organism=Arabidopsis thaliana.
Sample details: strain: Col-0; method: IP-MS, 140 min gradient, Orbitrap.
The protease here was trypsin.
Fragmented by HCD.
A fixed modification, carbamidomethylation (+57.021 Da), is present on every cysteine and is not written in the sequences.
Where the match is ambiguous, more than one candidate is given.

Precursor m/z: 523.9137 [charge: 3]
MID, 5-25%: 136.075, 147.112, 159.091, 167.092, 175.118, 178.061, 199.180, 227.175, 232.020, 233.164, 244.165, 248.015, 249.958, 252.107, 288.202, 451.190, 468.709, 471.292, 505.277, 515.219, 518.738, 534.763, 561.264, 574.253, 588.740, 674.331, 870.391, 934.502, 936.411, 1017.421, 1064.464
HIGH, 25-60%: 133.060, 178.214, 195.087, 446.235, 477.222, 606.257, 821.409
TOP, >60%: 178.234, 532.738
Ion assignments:
y1	133.060
b2	195.087
b3	252.107
b8	936.411
b8(2+)	468.709
b9	1064.464
b9(2+)	532.738
b10(2+)	606.257
a2	167.092
immonium W	159.091
Proposed peptides:
1. GHGVWHFDQM(+15.99)LLN [0.99]
Monoisotopic mass: 1568.7194 Da
Precursor mass error: -0.1 ppm
Bond coverage: 6 of 12
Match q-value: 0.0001
Neutral mass: 1568.719 Da